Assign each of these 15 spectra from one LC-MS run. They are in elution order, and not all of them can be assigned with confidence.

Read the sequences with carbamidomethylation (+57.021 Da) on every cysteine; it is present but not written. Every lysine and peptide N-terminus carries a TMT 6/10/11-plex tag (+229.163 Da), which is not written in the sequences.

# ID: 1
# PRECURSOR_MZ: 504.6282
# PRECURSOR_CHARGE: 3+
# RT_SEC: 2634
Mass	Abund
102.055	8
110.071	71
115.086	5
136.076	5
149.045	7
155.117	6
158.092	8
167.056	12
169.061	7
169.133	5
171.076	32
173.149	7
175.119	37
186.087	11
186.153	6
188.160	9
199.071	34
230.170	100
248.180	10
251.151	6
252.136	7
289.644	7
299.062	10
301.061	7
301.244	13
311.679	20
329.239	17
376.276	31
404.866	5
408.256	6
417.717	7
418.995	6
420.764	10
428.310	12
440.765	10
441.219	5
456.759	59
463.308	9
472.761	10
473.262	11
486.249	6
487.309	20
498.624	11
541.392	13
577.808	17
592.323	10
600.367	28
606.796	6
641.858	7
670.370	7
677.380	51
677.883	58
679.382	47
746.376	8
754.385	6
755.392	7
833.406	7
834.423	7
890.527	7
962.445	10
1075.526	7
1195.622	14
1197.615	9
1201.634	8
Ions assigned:
- y1, 376.276
- y2, 463.308
- y3, 600.367
- y5, 834.423
- y5++, 417.717
- y6++, 486.249
- y8++, 592.323
- b1, 329.239
- b2, 428.310
- b3, 541.392
- b6++, 456.759
- a1, 301.244
- p-H2O+++, 498.624
- H immonium, 110.071
- intact tag, 230.170
Top candidate: VVLHPDHSK plus a sodium ion in place of a proton (+21.982 Da), site not determined
Match probability: 90%

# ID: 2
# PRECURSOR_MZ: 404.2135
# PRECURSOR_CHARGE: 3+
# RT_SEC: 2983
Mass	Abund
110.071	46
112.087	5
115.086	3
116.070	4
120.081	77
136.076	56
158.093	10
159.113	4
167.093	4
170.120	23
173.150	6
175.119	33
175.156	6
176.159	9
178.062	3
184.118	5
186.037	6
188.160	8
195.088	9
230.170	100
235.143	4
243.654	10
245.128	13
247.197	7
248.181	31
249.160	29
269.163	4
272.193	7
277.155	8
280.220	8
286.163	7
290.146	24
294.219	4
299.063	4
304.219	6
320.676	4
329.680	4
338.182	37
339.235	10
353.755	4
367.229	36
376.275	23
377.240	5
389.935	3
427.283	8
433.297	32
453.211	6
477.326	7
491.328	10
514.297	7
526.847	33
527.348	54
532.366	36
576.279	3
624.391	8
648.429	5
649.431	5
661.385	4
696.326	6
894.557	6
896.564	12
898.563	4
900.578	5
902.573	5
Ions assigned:
- y1, 175.119
- y2, 338.182
- y3, 453.211
- y6, 696.326
- b1, 367.229
- b1++, 184.118
- b2, 514.297
- b3++, 286.163
- b4++, 329.680
- y1-NH3, 158.093
- b3-H2O++, 277.155
- b4-H2O++, 320.676
- a1, 339.235
- H immonium, 110.071
- R-NH3 immonium, 112.087
- F immonium, 120.081
- Y immonium, 136.076
- intact tag, 230.170
Top candidate: HFGSVDYR with an M+1 precursor
Match probability: 99%
Intensity explained: 47%; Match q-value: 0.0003

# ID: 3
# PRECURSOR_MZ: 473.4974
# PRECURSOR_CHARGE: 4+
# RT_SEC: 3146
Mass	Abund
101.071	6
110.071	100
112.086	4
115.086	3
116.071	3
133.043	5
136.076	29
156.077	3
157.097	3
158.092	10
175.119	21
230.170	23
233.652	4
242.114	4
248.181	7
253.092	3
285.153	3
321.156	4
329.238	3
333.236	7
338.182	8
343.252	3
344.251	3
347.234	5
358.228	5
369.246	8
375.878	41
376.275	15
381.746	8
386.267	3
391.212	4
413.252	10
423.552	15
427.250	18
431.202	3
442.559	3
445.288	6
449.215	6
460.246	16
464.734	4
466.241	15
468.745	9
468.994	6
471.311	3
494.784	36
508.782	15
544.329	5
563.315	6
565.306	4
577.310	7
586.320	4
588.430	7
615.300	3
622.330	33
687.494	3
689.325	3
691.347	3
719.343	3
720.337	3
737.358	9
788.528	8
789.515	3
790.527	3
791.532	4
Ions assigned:
- y1, 175.119
- y2, 338.182
- y3, 466.241
- y4, 565.306
- y5, 622.330
- y6, 737.358
- b1, 386.267
- b4++, 347.234
- b5++, 427.250
- b6++, 508.782
- b7++, 577.310
- b8+++, 423.552
- b9+++, 442.559
- y1-NH3, 158.092
- y2-NH3, 321.156
- y3-NH3, 449.215
- y6-NH3, 720.337
- b2-NH3++, 233.652
- p-H2O++++, 468.745
- p-NH3++++, 468.994
- GV internal, 157.097
- HN[Deamidated] internal, 253.092
- GVQ internal, 285.153
- Q immonium, 101.071
- H immonium, 110.071
- R-NH3 immonium, 112.086
- C(cam) immonium, 133.043
- Y immonium, 136.076
- intact tag, 230.170
Top candidate: RPPLCYHN[Deamidated]GVQYR with an M+1 precursor
Match probability: 90%
Intensity explained: 60%

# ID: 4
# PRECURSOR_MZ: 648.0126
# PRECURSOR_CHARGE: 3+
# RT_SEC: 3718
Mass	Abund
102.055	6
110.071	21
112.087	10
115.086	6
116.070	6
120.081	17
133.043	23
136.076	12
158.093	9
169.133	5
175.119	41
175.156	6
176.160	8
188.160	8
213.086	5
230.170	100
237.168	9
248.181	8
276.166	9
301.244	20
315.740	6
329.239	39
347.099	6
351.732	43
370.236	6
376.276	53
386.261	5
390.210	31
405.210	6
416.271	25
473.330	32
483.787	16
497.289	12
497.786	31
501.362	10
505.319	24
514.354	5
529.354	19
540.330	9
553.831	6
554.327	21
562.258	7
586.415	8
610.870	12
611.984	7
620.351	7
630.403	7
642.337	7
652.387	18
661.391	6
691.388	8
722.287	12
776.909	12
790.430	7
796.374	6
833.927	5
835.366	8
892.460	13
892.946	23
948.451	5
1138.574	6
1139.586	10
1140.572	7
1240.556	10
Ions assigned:
- y1, 175.119
- y2, 276.166
- y3, 390.210
- y5, 562.258
- y6, 722.287
- y7, 835.366
- y8, 948.451
- y10, 1240.556
- b2++, 351.732
- b4++, 497.786
- b5++, 554.327
- b6++, 610.870
- b9++, 776.909
- b10++, 833.927
- y1-NH3, 158.093
- p-NH3+++, 642.337
- E immonium, 102.055
- R-NH3 immonium, 112.087
- C(cam) immonium, 133.043
- Y immonium, 136.076
- intact tag, 230.170
Top candidate: KN[Deamidated]YELLCGDNTR
Match probability: 90%
Intensity explained: 44%; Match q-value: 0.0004

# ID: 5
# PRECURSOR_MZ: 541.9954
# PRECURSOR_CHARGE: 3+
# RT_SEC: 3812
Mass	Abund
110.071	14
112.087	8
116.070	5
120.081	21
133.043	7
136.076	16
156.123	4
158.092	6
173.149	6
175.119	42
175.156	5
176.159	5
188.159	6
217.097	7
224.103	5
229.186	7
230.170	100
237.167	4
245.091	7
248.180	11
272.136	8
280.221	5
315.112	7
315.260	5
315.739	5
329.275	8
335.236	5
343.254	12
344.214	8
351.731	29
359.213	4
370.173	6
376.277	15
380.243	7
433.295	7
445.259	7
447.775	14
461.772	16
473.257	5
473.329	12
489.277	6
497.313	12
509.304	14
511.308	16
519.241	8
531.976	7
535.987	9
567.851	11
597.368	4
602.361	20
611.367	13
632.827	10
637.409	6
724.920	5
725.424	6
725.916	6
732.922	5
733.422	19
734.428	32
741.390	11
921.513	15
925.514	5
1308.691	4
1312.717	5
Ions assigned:
- y1, 175.119
- y4, 489.277
- y5, 602.361
- y8, 921.513
- b2++, 351.731
- b3++, 380.243
- b4++, 461.772
- b5++, 511.308
- b6++, 567.851
- b7++, 611.367
- b9++, 724.920
- y1-NH3, 158.092
- y2-NH3, 272.136
- p-NH3+++, 535.987
- R-NH3 immonium, 112.087
- Y immonium, 136.076
- intact tag, 230.170
- b9++ isotope, 725.424
Top candidate: KDGYVLSLNR with an M+1 precursor
Match probability: 99%
Intensity explained: 46%; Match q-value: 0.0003

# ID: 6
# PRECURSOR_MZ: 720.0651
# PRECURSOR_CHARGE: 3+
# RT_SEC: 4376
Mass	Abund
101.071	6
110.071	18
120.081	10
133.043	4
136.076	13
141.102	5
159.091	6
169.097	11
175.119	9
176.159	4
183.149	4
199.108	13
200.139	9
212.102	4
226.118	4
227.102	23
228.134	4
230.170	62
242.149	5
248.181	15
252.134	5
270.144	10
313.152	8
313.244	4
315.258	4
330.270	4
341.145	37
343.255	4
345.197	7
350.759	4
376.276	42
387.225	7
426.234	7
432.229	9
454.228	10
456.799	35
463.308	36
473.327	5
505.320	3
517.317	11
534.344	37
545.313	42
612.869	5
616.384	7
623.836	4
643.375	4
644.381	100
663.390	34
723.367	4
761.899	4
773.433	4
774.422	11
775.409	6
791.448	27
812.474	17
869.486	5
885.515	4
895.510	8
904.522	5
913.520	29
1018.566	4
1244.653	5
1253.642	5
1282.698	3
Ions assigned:
- y1, 376.276
- y2, 463.308
- y3, 534.344
- y4, 663.390
- y5, 791.448
- y6, 904.522
- y7, 1018.566
- b1, 345.197
- b2, 432.229
- b3, 545.313
- b4, 644.381
- b6, 812.474
- b7, 913.520
- y5-H2O, 773.433
- y5-NH3, 774.422
- y5-H2O++, 387.225
- b7-H2O, 895.510
- a3, 517.317
- a4, 616.384
- PA-CO internal, 141.102
- PA internal, 169.097
- TP internal, 199.108
- NI-CO internal, 200.139
- PE internal, 227.102
- NI internal, 228.134
- IQ internal, 242.149
- PAT-H2O internal, 252.134
- PAT internal, 270.144
- PEN internal, 341.145
- PENI internal, 454.228
- Q immonium, 101.071
- intact tag, 230.170
Top candidate: DSLVPATPENIQEASK with an M+1 precursor
Match probability: 99%
Intensity explained: 74%; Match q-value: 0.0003

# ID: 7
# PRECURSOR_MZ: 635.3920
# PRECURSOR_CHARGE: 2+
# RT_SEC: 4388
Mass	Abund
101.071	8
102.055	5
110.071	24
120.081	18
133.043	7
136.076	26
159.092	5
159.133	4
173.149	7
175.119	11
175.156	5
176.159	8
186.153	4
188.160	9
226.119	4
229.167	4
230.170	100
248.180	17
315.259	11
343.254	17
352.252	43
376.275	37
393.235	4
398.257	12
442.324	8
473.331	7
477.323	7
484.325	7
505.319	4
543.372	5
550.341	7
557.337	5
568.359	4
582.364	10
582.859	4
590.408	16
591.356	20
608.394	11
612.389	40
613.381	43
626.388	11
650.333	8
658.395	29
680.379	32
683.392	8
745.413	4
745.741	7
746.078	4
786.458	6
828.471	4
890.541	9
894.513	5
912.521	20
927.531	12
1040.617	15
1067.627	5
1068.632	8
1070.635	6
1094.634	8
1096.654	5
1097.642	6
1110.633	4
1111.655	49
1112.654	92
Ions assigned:
- y1, 376.275
- y2, 477.323
- y3, 590.408
- y5, 828.471
- y6, 927.531
- b1, 343.254
- b2, 442.324
- b3, 543.372
- b4, 680.379
- b6, 894.513
- a1, 315.259
- p-H2O++, 626.388
- intact tag, 230.170
Top candidate: LVTDLTK with a sodium ion in place of a proton (+21.982 Da) (unlocalised)
Match probability: 90%

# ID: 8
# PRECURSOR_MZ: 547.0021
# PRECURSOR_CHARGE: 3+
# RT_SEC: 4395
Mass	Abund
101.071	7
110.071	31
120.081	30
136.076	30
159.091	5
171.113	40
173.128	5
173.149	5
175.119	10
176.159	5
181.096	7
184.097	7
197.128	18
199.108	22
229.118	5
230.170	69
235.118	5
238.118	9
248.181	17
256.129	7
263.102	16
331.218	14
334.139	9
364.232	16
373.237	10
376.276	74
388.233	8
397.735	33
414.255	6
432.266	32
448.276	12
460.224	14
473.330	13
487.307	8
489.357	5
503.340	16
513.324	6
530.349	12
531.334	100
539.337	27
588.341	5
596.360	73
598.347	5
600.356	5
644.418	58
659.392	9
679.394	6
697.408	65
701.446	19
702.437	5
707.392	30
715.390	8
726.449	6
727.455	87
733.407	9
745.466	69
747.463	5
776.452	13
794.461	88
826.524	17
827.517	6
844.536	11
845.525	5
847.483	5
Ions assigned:
- y1, 376.276
- y2, 539.337
- y3, 596.360
- y4, 697.408
- y5, 794.461
- y5++, 397.735
- b1, 331.218
- b2, 432.266
- b3, 531.334
- b4, 644.418
- b5, 745.466
- b6, 844.536
- y4-H2O, 679.394
- y5-H2O, 776.452
- b2-H2O, 414.255
- b3-H2O, 513.324
- b5-H2O, 727.455
- b6-H2O, 826.524
- a3, 503.340
- PT-CO internal, 171.113
- PT-H2O internal, 181.096
- VP internal, 197.128
- PT internal, 199.108
- PTG-H2O internal, 238.118
- PTG internal, 256.129
- Y immonium, 136.076
- intact tag, 230.170
Top candidate: TTVITVPTGYK with an M+1 precursor
Match probability: 99%
Intensity explained: 73%; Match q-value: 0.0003

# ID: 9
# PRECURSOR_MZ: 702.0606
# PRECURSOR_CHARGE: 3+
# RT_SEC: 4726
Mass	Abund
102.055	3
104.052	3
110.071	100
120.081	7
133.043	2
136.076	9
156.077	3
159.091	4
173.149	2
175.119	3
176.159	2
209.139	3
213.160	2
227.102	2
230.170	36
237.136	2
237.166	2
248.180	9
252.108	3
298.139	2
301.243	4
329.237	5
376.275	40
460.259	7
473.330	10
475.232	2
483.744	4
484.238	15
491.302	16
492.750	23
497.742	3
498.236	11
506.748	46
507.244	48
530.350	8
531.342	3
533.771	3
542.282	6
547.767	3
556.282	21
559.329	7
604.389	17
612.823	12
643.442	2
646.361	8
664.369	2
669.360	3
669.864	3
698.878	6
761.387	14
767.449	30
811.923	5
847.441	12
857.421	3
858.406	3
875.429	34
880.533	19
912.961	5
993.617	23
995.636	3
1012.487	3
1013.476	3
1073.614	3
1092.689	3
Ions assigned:
- y1, 376.275
- y2, 491.302
- y3, 604.389
- y4, 767.449
- y5, 880.533
- y6, 993.617
- y7, 1092.689
- b2, 460.259
- b3, 559.329
- b4, 646.361
- b5, 761.387
- b6, 875.429
- b7, 1012.487
- b7++, 506.748
- b8++, 556.282
- b9++, 612.823
- b10++, 669.360
- b6-H2O, 857.421
- b6-NH3, 858.406
- b7-H2O++, 497.742
- b7-NH3++, 498.236
- b8-NH3++, 547.767
- HV-CO internal, 209.139
- VL internal, 213.160
- HV internal, 237.136
- NH internal, 252.108
- E immonium, 102.055
- H immonium, 110.071
- Y immonium, 136.076
- intact tag, 230.170
- b10++ isotope, 669.864
Top candidate: TEVSN[Deamidated]NHVLIYLDK
Match probability: 95%
Intensity explained: 69%; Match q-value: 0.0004

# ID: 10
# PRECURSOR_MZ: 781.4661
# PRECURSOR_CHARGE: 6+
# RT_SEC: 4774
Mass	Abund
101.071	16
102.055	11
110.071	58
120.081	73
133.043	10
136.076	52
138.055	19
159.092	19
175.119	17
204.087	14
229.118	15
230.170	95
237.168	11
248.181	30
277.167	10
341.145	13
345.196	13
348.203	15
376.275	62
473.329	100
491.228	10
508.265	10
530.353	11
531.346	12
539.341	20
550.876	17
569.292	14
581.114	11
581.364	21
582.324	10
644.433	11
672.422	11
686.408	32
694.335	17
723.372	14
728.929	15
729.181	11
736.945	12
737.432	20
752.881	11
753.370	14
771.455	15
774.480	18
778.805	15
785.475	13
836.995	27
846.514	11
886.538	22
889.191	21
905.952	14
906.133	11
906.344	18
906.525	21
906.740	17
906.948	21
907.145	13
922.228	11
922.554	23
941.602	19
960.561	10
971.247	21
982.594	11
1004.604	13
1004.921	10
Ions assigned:
- y1, 175.119
- y12++, 982.594
- y13+++, 774.480
- y15+++, 846.514
- y16+++, 889.191
- y17+++, 922.228
- y18+++, 971.247
- b6++, 550.876
- b8++, 672.422
- b9++, 736.945
- b11++, 836.995
- b12++, 886.538
- b10-H2O++, 771.455
- Q immonium, 101.071
- E immonium, 102.055
- F immonium, 120.081
- Y immonium, 136.076
- intact tag, 230.170
Top candidate: TTVLVKNEESLVFVQTDKPIYKPEQTVKFR with an M+1 precursor
Match probability: 80%
Other candidates: other [20%]

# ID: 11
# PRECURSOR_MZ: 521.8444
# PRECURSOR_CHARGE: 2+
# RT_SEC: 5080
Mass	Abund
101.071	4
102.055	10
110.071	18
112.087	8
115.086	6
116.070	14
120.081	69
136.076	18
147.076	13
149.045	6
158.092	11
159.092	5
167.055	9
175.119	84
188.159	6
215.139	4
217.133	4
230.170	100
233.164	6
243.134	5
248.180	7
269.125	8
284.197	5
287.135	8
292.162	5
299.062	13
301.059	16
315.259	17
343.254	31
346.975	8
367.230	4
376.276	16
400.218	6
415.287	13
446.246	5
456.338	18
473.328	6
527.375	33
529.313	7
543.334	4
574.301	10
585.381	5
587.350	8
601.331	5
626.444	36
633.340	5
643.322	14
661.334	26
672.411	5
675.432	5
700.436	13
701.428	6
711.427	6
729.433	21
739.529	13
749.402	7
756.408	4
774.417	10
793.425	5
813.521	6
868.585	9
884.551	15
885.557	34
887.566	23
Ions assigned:
- y1, 175.119
- y5, 587.350
- y6, 700.436
- b1, 343.254
- b2, 456.338
- b3, 527.375
- b4, 626.444
- b5, 739.529
- y1-NH3, 158.092
- y2-NH3, 287.135
- y3-NH3, 400.218
- a1, 315.259
- LAV internal, 284.197
- E immonium, 102.055
- R-NH3 immonium, 112.087
- intact tag, 230.170
Top candidate: LLAVLER
Match probability: 99%
Intensity explained: 43%; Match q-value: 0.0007

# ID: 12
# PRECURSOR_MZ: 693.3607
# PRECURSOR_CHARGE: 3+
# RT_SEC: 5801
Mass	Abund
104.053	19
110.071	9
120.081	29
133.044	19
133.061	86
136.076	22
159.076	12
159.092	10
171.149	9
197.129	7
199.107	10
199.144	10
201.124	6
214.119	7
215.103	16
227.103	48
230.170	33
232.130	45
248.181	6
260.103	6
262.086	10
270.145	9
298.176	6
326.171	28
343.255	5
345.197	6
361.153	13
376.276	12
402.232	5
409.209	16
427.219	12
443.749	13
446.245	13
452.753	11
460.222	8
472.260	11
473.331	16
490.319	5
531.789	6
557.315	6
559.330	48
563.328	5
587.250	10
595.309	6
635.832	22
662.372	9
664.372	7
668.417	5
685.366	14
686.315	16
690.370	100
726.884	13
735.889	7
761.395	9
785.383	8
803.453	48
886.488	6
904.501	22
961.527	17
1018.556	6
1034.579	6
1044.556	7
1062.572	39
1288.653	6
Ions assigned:
- y1, 133.061
- y2, 232.130
- b1, 345.197
- b2, 446.245
- b3, 559.330
- b4, 690.370
- b5, 803.453
- b6, 904.501
- b7, 961.527
- b8, 1062.572
- y2-H2O, 214.119
- y2-NH3, 215.103
- b6-H2O, 886.488
- b8-H2O, 1044.556
- a4, 662.372
- a8, 1034.579
- TG internal, 159.076
- VV-CO internal, 171.149
- TP internal, 199.107
- VV internal, 199.144
- VT internal, 201.124
- PE internal, 227.103
- TC internal, 262.086
- PEV internal, 326.171
- VTC internal, 361.153
- TPEV internal, 427.219
- VTCV internal, 460.222
- PEVTC internal, 587.250
- PEVTCV internal, 686.315
- M immonium, 104.053
- C(cam) immonium, 133.044
- intact tag, 230.170
Top candidate: DTLMITGTPEVTCVVVN
Match probability: 99%
Intensity explained: 70%; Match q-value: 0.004

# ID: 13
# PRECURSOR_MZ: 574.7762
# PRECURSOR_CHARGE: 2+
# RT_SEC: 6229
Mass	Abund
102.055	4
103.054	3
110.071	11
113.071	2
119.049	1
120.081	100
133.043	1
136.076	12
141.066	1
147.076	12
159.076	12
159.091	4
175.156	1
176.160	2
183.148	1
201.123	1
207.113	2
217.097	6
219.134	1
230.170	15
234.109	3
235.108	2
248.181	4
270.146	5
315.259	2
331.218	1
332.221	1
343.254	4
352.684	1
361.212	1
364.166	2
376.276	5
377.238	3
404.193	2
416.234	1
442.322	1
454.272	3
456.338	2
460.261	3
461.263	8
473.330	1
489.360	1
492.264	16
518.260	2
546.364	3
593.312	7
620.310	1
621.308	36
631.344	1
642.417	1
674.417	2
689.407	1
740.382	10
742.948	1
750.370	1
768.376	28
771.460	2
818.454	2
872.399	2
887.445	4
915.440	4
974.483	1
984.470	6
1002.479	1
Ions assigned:
- y2, 147.076
- y3, 234.109
- b1, 377.238
- b2, 492.264
- b3, 621.308
- b4, 768.376
- b5, 915.440
- b6, 1002.479
- b4-H2O, 750.370
- b6-H2O, 984.470
- a3, 593.312
- a4, 740.382
- a5, 887.445
- a6, 974.483
- SA-H2O internal, 141.066
- SA internal, 159.076
- FS-CO internal, 207.113
- FS-H2O internal, 217.097
- FS internal, 235.108
- E immonium, 102.055
- F immonium, 120.081
- intact tag, 230.170
Top candidate: FDEFFSAG
Match probability: 98%
Intensity explained: 71%; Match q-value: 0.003

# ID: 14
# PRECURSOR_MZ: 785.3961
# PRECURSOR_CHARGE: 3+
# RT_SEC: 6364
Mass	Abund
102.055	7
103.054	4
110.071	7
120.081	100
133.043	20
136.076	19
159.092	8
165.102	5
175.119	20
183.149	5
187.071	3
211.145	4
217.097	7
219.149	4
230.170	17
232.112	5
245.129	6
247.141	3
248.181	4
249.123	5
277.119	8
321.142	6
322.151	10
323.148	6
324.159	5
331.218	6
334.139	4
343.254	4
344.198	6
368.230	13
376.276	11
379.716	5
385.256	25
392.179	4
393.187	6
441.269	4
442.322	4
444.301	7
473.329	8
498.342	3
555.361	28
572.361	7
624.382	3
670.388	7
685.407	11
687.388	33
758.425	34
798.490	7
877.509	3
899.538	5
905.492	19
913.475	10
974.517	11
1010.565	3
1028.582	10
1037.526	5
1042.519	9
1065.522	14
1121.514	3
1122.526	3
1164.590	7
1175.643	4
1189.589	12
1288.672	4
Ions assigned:
- y1, 175.119
- y3, 385.256
- y4, 498.342
- y5, 555.361
- y6, 670.388
- y8, 913.475
- y9, 1042.519
- y10, 1189.589
- b1, 331.218
- b2, 444.301
- b3, 572.361
- b4, 687.388
- b5, 758.425
- b6, 905.492
- b7, 1065.522
- b8, 1164.590
- y3-NH3, 368.230
- a7, 1037.526
- LP-CO internal, 183.149
- DA internal, 187.071
- LP internal, 211.145
- FE-CO internal, 249.123
- FE internal, 277.119
- DAF internal, 334.139
- E immonium, 102.055
- F immonium, 120.081
- C(cam) immonium, 133.043
- intact tag, 230.170
Top candidate: TLQDAFCVFEENN[Deamidated]GLPLR with an M+1 precursor
Match probability: 90%
Intensity explained: 67%

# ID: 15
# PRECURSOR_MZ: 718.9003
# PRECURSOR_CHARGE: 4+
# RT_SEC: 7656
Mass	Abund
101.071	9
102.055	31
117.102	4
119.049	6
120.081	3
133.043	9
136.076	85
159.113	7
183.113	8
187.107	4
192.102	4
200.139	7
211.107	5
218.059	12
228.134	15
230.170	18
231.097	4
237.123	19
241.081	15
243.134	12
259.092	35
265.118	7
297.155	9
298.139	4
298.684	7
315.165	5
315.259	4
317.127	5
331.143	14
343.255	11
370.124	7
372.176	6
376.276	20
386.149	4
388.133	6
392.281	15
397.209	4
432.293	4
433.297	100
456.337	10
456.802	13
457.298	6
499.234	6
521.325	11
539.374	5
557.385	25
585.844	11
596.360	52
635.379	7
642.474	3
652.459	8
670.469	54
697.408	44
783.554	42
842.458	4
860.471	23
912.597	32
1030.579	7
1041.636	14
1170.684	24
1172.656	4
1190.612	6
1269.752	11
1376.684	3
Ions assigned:
- y1, 376.276
- y2, 433.297
- y3, 596.360
- y3++, 298.684
- y4, 697.408
- y5, 860.471
- y7, 1030.579
- y8, 1190.612
- b1, 343.255
- b2, 456.337
- b3, 557.385
- b4, 670.469
- b5, 783.554
- b6, 912.597
- b7, 1041.636
- b8, 1170.684
- b9, 1269.752
- y5-H2O, 842.458
- b3-H2O, 539.374
- b4-H2O, 652.459
- a1, 315.259
- a4, 642.474
- VS-CO internal, 159.113
- VS internal, 187.107
- VQ-CO internal, 200.139
- CG internal, 218.059
- VQ internal, 228.134
- EE-CO internal, 231.097
- YT-CO internal, 237.123
- EE-H2O internal, 241.081
- LE internal, 243.134
- EE internal, 259.092
- YT internal, 265.118
- QVS-H2O internal, 297.155
- QVS internal, 315.165
- VCG internal, 317.127
- CGL internal, 331.143
- EEE-H2O internal, 370.124
- LEE internal, 372.176
- EEE internal, 388.133
- Q immonium, 101.071
- E immonium, 102.055
- C(cam) immonium, 133.043
- Y immonium, 136.076
- intact tag, 230.170
Top candidate: IITILEEEVQVSVCGLYTYGK
Match probability: 99%
Intensity explained: 87%; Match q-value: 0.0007

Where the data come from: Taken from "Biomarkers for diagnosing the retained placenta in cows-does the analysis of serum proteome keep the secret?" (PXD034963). Biological source: Bos taurus. The study asked whether the serum proteome of dairy cows reveals biomarkers of retained placenta. Serum collected 12-24 h after calving from 9 cows with retained placenta and 6 with physiologic puerperium was compared by TMT-labelled LC-MS/MS, with each run holding five samples plus a pooled internal standard. Experimental condition: material: serum; time: 12-24 h after calving; mixed groups: retained placenta and physiologic puerperium samples plus pooled internal standard. The enzyme used for digestion was trypsin. Instrument | Q Exactive.